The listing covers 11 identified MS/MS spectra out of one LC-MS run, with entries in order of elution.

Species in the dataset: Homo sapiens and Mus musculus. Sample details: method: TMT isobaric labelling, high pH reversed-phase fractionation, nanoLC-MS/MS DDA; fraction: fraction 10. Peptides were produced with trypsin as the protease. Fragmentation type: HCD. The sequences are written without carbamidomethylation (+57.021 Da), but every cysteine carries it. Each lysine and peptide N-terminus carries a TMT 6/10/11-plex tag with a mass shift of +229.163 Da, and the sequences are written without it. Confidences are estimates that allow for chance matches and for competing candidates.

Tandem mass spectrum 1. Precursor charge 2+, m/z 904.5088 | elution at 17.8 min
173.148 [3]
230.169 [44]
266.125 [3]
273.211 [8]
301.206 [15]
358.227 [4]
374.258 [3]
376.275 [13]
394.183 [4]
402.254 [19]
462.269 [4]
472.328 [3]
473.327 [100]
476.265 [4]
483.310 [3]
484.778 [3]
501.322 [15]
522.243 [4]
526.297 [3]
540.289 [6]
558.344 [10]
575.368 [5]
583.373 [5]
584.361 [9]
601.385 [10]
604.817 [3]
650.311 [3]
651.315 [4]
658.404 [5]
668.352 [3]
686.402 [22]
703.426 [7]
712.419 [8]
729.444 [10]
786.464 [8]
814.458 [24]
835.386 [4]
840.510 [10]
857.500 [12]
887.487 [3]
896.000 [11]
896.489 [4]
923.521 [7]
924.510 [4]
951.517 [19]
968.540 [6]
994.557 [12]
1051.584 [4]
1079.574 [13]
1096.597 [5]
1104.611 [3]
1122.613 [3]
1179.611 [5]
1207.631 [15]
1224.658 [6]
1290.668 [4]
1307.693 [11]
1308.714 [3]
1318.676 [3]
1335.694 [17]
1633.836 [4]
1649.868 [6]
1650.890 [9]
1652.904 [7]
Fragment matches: y1 +K 376.275, y2 +P 473.327, y3 +Q 601.385, y4 +Q 729.444, y5 +Q 857.500, y6 +H 994.557, y7 +Q 1122.613, y9 +GQ 1307.693, b1 +A 301.206, b2 +T 402.254, b3 +V 501.322, b4 +G 558.344, b5 +Q 686.402, b6 +Q 814.458, b7 +H 951.517, b7++ 476.265, b8 +Q 1079.574, b8++ 540.289, b9 +Q 1207.631, b10 +Q 1335.694, b10++ 668.352, y3-H2O 583.373, y3-NH3 584.361, y4-NH3 712.419, y9-NH3 1290.668, b3-H2O 483.310, b10-NH3 1318.676, a1 273.211, a2 374.258, a5 658.404, a6 786.464, a7 923.521, a8 1051.584, precursor-NH3++ 896.000, internal QH 266.125, internal QQH 394.183, internal QQHQ 522.243, intact tag 230.169
Interpretation: ATVGQQHQQQPK
Est. probability: 99%
PTMs: only the fixed ones | Species: Mus musculus

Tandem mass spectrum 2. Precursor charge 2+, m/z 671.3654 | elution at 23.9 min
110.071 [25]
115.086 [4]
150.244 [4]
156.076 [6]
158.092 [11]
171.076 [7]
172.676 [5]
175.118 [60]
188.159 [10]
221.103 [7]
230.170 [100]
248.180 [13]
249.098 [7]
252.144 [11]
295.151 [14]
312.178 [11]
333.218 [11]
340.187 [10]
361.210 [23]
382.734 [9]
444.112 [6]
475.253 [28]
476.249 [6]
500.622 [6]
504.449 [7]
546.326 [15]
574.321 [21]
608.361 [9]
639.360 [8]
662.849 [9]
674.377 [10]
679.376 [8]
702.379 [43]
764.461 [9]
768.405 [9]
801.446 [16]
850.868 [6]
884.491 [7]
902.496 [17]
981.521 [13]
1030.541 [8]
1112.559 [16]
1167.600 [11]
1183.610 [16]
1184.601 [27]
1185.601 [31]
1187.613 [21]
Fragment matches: y1 +R 175.118, y2 +H 312.178, y6 768.405, y8 +NV 981.521, b1 +M 361.210, b2 +N 475.253, b3 +V 574.321, b4 +Q 702.379, b5 +V 801.446, b6 +T 902.496, y1-NH3 158.092, y2-NH3 295.151, b6-H2O 884.491, a1 333.218, a3 546.326, precursor-NH3++ 662.849, imm. H 110.071, intact tag 230.170
Interpretation: MNVQVTQHR
Est. probability: 99%
PTMs: only the fixed ones

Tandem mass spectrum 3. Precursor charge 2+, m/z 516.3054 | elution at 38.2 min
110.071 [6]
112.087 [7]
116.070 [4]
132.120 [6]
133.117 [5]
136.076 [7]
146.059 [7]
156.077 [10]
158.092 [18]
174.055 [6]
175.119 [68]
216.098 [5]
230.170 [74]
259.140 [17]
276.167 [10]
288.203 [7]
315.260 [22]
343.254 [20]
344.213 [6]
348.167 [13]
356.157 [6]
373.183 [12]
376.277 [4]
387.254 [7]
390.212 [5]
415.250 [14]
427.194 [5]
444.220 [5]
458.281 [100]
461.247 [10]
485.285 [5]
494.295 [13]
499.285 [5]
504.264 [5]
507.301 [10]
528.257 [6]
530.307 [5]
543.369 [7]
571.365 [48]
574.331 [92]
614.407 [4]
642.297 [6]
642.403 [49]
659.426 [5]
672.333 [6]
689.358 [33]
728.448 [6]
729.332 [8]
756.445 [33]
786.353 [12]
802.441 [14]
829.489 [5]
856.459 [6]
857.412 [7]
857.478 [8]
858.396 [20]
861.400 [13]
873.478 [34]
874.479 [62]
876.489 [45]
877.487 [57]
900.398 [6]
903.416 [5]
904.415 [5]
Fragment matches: y1 +R 175.119, y2 +T 276.167, y3 +N 390.212, y4 +A 461.247, y5 +I 574.331, y6 +D 689.358, b1 +I 343.254, b2 +D 458.281, b3 +I 571.365, b4 +A 642.403, b5 +N 756.445, y1-NH3 158.092, y2-NH3 259.140, y3-NH3 373.183, y4-NH3 444.220, y6-NH3 672.333, a1 315.260, a3 543.369, a4 614.407, a5 728.448, precursor-H2O++ 507.301, internal NT 216.098, imm. R-NH3 112.087, intact tag 230.170
Interpretation: IDIANTR
Est. probability: 99%
PTMs: only the fixed ones | Species: Mus musculus

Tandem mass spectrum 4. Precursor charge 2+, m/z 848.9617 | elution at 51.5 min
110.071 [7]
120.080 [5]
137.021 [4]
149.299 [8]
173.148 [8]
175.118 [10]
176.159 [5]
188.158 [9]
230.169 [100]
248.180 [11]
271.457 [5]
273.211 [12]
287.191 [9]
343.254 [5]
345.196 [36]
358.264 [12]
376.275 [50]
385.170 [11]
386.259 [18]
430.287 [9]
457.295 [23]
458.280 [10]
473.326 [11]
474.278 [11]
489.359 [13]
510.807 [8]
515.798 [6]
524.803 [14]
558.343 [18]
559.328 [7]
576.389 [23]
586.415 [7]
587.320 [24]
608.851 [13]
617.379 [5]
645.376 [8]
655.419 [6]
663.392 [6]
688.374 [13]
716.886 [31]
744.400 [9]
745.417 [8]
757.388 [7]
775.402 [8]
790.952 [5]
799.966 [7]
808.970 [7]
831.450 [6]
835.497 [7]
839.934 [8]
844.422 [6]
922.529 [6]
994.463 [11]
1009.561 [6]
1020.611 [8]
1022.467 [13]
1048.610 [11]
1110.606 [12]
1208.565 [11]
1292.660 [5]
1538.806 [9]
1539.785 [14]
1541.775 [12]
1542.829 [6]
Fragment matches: y1 +K 376.275, y2 +I 489.359, y3 +S 576.389, y5 +CV 835.497, y6 +S 922.529, y7 +S 1009.561, y8 +T 1110.606, b1 +D 345.196, b2 +L 458.280, b3 +E 587.320, b4 +T 688.374, b5 +S 775.402, b7 +SC 1022.467, b9 +VS 1208.565, y1-H2O 358.264, b5-H2O 757.388, b6-H2O 844.422, a2 430.287, a3 559.328, intact tag 230.169
Interpretation: DLETSSCVSIK
Est. probability: 99%
PTMs: only the fixed ones | Species: Mus musculus

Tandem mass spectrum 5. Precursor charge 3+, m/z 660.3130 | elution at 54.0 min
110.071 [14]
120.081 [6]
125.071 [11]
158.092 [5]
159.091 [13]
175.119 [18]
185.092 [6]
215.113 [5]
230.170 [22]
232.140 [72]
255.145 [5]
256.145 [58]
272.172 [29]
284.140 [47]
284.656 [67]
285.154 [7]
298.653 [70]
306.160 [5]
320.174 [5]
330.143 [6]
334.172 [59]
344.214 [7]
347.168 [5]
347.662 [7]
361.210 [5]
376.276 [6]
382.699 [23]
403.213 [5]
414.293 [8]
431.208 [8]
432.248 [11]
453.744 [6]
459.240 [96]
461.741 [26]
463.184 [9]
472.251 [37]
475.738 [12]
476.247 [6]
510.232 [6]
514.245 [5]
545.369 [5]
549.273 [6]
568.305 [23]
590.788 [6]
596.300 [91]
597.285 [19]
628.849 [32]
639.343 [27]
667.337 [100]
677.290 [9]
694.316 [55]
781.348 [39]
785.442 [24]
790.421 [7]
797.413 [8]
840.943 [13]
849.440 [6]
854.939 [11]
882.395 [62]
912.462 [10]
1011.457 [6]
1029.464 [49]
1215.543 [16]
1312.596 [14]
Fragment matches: y1 +R 175.119, y2 +G 232.140, y3 +D 347.168, y4 +Y 510.232, y6 +PS 694.316, y6++ 347.662, y7 +S 781.348, y8 +T 882.395, y9 +F 1029.464, y10 +W 1215.543, y11 +P 1312.596, b1 +N 344.214, b2 +D 459.240, b3 +H 596.300, b3++ 298.653, b4 +A 667.337, b4++ 334.172, b5++ +P 382.699, b6++ +W 475.738, b7++ +F 549.273, y1-NH3 158.092, y2-NH3 215.113, y3-NH3 330.143, y6-NH3 677.290, y9-H2O 1011.457, b8-H2O++ 590.788, a3 568.305, a4 639.343, internal SP 185.092, internal PW-CO 256.145, internal PW 284.140, internal PWF 431.208, internal PSYD 463.184, imm. H 110.071, imm. F 120.081, imm. W 159.091, intact tag 230.170
Interpretation: NDHAPWFTSPSYDGR
Est. probability: 99%
PTMs: only the fixed ones | Species: Mus musculus

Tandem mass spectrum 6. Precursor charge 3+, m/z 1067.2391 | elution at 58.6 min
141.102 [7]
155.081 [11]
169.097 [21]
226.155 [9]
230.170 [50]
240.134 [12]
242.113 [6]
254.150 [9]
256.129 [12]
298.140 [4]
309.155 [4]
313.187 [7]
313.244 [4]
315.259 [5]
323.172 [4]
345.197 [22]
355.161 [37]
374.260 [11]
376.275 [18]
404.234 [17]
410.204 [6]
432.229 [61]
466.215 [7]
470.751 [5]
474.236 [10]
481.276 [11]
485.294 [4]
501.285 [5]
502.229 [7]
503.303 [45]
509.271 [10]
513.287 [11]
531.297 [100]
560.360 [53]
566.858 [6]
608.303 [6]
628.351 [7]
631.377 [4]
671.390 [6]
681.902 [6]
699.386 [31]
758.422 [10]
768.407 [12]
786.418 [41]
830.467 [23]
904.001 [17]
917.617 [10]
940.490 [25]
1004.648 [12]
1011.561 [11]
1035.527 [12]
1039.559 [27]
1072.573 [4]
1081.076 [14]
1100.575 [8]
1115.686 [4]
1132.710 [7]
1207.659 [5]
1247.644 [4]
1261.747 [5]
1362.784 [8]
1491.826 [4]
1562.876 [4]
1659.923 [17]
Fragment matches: y1 +K 376.275, y3 +PS 560.360, y4 +K 917.617, y5 +S 1004.648, y6 +Q 1132.710, y6++ 566.858, y7 +E 1261.747, y7++ 631.377, y8++ +T 681.902, y10 +AE 1562.876, y11 +P 1659.923, y11++ 830.467, y12++ +F 904.001, y16++ 1081.076, b1 +D 345.197, b2 +S 432.229, b3 +V 531.297, b4 +P 628.351, b5 +A 699.386, b6 +S 786.418, b8 +PG 940.490, b9 +V 1039.559, b11 +PA 1207.659, y6-NH3 1115.686, y16-NH3++ 1072.573, b3-H2O 513.287, b6-H2O 768.407, a2 404.234, a3 503.303, a5 671.390, a6 758.422, a9 1011.561, internal PA-CO 141.102, internal PG 155.081, internal PA 169.097, internal PAA 240.134, internal SPG 242.113, internal PGV 254.150, internal PAS 256.129, internal PAE 298.140, internal PAAD 355.161, internal PASPG 410.204, internal PAADF 502.229, internal PASPGV 509.271, intact tag 230.170
Interpretation: DSVPASPGVPAADFPAETEQSKPSK
Est. probability: 99%
PTMs: only the fixed ones | Species: Mus musculus

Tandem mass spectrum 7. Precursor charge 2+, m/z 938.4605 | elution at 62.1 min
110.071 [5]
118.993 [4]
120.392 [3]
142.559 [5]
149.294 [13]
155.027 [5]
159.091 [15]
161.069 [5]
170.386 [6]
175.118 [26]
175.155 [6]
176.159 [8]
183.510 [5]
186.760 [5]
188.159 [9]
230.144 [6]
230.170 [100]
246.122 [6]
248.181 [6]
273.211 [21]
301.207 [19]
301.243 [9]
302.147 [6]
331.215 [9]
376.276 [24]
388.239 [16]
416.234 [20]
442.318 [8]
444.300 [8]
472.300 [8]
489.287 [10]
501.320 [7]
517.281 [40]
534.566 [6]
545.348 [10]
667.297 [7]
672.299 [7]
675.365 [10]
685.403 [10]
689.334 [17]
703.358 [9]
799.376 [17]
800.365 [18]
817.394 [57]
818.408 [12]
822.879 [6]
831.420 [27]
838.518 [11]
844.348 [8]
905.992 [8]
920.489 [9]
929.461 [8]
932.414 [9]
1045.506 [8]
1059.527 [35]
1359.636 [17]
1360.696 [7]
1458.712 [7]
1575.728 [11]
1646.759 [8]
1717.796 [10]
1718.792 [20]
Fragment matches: y1 +R 175.118, y6 689.334, y7 +Q 817.394, y8 +D 932.414, y9 +L 1045.506, y11 +WQ 1359.636, y13 +SE 1575.728, b1 +A 301.207, b2 +S 388.239, b3 +E 517.281, b4 +W 703.358, b5 +Q 831.420, b7 +LD 1059.527, y3-NH3 302.147, y7-H2O 799.376, y7-NH3 800.365, a1 273.211, a3 489.287, a4 675.365, precursor-H2O++ 929.461, imm. W 159.091, intact tag 230.170
Interpretation: ASEWQLDQPSWSGR
Est. probability: 99%
PTMs: only the fixed ones | Species: Mus musculus

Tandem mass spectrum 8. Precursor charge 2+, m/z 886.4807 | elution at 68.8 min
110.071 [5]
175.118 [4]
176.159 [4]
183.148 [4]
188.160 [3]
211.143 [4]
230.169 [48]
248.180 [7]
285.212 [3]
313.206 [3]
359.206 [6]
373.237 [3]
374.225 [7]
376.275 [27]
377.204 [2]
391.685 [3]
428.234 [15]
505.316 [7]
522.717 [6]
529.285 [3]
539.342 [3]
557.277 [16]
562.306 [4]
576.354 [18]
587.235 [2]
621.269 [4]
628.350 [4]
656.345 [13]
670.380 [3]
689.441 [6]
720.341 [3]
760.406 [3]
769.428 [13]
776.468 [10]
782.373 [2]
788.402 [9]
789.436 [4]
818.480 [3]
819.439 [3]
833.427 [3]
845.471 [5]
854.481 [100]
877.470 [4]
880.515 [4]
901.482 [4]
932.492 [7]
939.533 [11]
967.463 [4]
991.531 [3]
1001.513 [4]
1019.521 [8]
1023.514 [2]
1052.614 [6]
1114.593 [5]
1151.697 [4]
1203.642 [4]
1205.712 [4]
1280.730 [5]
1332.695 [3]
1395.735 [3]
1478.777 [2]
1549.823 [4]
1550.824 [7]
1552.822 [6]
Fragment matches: y1 +K 376.275, y2 +E 505.316, y3 +A 576.354, y4 +I 689.441, y5 +S 776.468, y6 +Y 939.533, y7 +L 1052.614, y8 +V 1151.697, y9 +E 1280.730, b1 +M(+15.99) 377.204, b3 +DE 621.269, b4 +V 720.341, b5 +L 833.427, b2-CH4SO 428.234, b3-CH4SO 557.277, b4-CH4SO 656.345, b5-CH4SO 769.428, b6-CH4SO 932.492, b7-CH4SO 1019.521, b9-CH4SO 1203.642, precursor-CH4SO++ 854.481, precursor-H2O++ 877.470, intact tag 230.169
Interpretation: M(+15.99)DEVLYSIAEK
Est. probability: 99%
PTMs: oxidation on M1

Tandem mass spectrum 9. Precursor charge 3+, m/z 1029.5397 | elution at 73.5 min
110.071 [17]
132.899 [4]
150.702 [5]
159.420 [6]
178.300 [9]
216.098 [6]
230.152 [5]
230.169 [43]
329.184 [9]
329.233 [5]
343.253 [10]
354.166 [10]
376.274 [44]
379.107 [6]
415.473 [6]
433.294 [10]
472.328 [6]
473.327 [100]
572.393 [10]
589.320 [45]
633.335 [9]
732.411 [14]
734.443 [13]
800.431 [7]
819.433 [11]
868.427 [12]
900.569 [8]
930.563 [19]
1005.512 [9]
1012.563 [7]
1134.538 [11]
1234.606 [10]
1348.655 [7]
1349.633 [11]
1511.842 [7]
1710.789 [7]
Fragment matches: y1 +K 376.274, y2 +P 473.327, y3 +V 572.393, y6 +SQI 900.569, b4 633.335, b5 +V 732.411, b6 +S 819.433, b8 +GE 1005.512, b9 +E 1134.538, b11 +VD 1348.655, internal SQ 216.098, imm. H 110.071, intact tag 230.169
Interpretation: TSQSVSGEEVDTMEVQHLSQIVPK
Est. probability: 90%
PTMs: only the fixed ones | Species: Mus musculus

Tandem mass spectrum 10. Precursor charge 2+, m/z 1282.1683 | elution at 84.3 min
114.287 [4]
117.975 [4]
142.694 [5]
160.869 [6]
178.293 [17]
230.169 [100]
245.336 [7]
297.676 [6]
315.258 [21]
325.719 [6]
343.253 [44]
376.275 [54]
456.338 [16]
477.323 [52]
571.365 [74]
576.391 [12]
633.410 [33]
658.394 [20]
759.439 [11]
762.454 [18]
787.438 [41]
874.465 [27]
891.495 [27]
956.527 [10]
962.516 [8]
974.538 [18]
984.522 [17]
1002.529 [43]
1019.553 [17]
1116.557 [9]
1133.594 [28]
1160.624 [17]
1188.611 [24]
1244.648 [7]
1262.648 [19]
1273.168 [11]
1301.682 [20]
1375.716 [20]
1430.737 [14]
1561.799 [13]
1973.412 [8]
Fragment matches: y1 +K 376.275, y2 +T 477.323, y3 +V 576.391, y4 +G 633.410, y5 +E 762.454, y6 +E 891.495, y8 +GA 1019.553, y9 +N 1133.594, y10 +E 1262.648, y11 +L 1375.716, y12 +W 1561.799, b1 +L 343.253, b2 +L 456.338, b3 +D 571.365, b4 +S 658.394, b5 +E 787.438, b6 +S 874.465, b7 +Q 1002.529, b8 +W 1188.611, b9 +L 1301.682, b10 +E 1430.737, b7-H2O 984.522, a1 315.258, a5 759.439, a7 974.538, precursor-H2O++ 1273.168, intact tag 230.169
Interpretation: LLDSESQWLENGAEEGVTK
Est. probability: 99%
PTMs: only the fixed ones | Species: Mus musculus

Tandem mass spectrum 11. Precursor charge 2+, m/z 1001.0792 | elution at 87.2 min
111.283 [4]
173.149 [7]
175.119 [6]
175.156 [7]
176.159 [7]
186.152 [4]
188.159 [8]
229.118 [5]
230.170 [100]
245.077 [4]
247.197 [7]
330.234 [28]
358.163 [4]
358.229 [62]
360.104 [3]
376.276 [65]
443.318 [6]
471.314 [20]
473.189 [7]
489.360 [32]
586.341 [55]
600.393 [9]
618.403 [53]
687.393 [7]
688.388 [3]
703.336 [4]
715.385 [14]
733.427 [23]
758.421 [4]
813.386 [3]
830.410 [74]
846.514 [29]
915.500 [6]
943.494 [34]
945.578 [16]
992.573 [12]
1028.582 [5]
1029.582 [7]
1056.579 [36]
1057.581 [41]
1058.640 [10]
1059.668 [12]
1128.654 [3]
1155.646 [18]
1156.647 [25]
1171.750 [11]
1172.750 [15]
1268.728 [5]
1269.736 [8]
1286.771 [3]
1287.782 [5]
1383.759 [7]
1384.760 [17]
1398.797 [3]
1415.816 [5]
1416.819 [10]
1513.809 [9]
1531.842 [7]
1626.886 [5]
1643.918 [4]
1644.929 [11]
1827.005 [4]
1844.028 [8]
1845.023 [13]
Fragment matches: y1 +K 376.276, y2 +L 489.360, y3 +E 618.403, y4 +D 733.427, y5 +L 846.514, y6 +V 945.578, y8 +LL 1171.750, y9 +D 1286.771, y10 +E 1415.816, y12 +LD 1643.918, b1 +Q 358.229, b2 +L 471.314, b3 +D 586.341, b4 +E 715.385, b5 +D 830.410, b6 +L 943.494, b7 +L 1056.579, b8 +V 1155.646, b9 +L 1268.728, b10 +D 1383.759, y3-H2O 600.393, y10-NH3 1398.797, y11-NH3 1513.809, b5-NH3 813.386, a1 330.234, a2 443.318, a6 915.500, a7 1028.582, precursor-NH3++ 992.573, internal LD 229.118, internal DE 245.077, internal LDE 358.163, internal DED 360.104, internal LDED 473.189, intact tag 230.170, a7 isotope 1029.582, b7 isotope 1057.581, y8 isotope 1172.750, y9 isotope 1287.782
Interpretation: QLDEDLLVLDELK
Est. probability: 99%
PTMs: only the fixed ones